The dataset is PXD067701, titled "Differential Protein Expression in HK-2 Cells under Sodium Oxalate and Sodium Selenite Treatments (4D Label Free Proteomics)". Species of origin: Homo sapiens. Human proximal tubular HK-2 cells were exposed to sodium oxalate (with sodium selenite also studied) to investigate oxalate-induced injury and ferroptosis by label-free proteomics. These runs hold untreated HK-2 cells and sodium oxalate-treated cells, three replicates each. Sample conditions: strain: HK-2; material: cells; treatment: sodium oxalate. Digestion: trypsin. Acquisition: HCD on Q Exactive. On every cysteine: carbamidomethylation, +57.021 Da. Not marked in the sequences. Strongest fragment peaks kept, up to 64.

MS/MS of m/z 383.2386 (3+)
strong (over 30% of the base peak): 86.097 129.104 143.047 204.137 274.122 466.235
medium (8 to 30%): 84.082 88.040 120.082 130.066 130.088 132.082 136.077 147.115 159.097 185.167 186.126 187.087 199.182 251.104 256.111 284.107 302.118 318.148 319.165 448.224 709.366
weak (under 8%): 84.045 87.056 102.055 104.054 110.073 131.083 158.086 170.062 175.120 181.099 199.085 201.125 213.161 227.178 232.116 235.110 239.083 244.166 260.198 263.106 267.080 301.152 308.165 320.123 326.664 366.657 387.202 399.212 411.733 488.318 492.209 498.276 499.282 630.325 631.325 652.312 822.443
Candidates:
1) VLLIDVHNPK	55%
Observed mass: 1146.694 Da
Peak identities: 86.097 imm(L/I) | 129.104 y1-H2O | 147.115 y1 | 84.082 imm(K-NH3) | 88.040 imm(D) | 130.088 y1-NH3 | 709.366 y6 | 185.167 a2 | 110.073 imm(H) | 87.056 imm(N) | 213.161 b2 | 411.733 y7(2+) | 822.443 y7 | 244.166 y2